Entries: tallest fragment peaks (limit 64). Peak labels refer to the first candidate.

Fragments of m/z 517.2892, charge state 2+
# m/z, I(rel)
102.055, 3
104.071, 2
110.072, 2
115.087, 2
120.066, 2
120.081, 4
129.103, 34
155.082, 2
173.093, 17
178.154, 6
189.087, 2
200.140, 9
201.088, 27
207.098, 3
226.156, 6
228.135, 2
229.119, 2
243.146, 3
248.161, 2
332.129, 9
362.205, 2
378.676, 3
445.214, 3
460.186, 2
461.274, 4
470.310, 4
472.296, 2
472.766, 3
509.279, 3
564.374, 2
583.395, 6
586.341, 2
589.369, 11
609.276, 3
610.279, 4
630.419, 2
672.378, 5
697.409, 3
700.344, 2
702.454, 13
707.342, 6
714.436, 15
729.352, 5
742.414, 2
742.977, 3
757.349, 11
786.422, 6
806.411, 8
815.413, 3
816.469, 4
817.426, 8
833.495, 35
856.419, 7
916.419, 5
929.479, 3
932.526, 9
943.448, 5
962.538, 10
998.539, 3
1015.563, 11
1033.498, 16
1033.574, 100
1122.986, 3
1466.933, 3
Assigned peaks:
120.066 → y(1)
248.161 → y(2)
362.205 → y(3)
461.274 → y(4)
589.369 → y(5)
702.454 → y(6)
833.495 → y(7)
962.538 → y(8)
201.088 → b(2)
332.129 → b(3)
445.214 → b(4)
672.378 → b(6)
786.422 → b(7)
102.055 → y(1)-H2O
816.469 → y(7)-NH3
472.766 → y(8)-H2O++
173.093 → a(2)
1033.574 → precursor
470.310 → internal-KVNK
472.296 → internal-MLKV
Candidate: AEMLKVNKT
Conf.: near certain, 99%
Modifications: none
Intensity explained: 53%
Backbone bonds with an ion: 8 of 8
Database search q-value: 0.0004
Species: Homo sapiens
Order not shown by the fragments: none

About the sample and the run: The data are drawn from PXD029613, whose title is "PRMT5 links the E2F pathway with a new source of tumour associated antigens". The sample is from Homo sapiens. Conditions of this sample: strain: HCT116; material: colon cancer cells. The spectra come from peptides that were not subjected to protease digestion. Recorded on Orbitrap Fusion Lumos.